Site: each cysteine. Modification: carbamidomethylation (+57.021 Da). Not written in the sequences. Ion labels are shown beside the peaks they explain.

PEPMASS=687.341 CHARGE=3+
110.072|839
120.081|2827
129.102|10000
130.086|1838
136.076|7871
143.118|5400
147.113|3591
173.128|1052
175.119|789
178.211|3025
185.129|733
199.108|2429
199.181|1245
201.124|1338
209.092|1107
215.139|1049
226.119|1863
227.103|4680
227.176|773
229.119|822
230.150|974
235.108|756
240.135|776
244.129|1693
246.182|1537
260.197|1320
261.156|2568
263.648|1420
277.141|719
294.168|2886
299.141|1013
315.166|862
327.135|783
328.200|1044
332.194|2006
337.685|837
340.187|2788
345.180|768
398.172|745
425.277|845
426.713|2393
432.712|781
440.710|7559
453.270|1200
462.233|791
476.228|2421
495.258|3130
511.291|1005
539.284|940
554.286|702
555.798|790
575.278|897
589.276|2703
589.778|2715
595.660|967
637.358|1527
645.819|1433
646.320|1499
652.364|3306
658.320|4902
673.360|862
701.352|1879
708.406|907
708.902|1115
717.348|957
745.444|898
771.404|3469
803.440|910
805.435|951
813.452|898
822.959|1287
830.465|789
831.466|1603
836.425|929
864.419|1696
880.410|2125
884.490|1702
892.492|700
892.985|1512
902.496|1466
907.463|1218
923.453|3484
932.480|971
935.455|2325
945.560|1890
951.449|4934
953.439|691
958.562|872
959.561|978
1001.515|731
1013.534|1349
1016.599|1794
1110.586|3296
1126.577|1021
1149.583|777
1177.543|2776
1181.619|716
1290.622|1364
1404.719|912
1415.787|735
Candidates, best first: unknown

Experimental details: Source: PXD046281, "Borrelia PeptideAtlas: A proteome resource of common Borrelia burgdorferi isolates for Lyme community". Taxon: Borreliella burgdorferi. Sample details: run type: fraction series; strain: B31-5A4; extract: total proteome, high pH reversed-phase fractionation; fraction: fraction 5.